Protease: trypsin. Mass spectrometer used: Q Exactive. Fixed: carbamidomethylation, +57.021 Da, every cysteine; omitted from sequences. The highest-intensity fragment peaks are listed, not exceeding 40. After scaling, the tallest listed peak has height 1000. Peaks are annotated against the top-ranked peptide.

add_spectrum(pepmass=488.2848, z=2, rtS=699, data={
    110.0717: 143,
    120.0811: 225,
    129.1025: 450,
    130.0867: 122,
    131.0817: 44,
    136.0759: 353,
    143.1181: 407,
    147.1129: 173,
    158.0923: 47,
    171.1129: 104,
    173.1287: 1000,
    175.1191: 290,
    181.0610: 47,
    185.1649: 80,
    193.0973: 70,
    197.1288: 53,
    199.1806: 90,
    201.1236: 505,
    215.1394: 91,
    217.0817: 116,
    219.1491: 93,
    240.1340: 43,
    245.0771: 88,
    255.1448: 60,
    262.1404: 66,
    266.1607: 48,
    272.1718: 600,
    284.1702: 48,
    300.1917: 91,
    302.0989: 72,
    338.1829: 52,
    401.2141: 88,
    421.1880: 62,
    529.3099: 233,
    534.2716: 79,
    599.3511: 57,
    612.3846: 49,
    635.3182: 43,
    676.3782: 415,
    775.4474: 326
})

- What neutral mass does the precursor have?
  974.555 Da. Working: subtract the proton mass 1.00728 from the m/z, then multiply by 2.

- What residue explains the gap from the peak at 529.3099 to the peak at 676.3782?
  The match is phenylalanine (F): gap 147.0683, residue mass 147.0684.

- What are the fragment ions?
  175.1191: y1; 272.1718: y2; 401.2141: y3; 529.3099: y4; 676.3782: y5; 775.4474: y6; 201.1236: b2; 300.1917: b3; 158.0923: y1-NH3; 255.1448: y2-NH3; 173.1287: a2; 120.0811: imm. F

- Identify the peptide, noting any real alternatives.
  SIVFKEPR (99%)

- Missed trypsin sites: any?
  The missed-cleavage count is 1, with no cut after K5.

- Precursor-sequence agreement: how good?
  The error is +0.1 ppm, given a calculated m/z of 488.2847.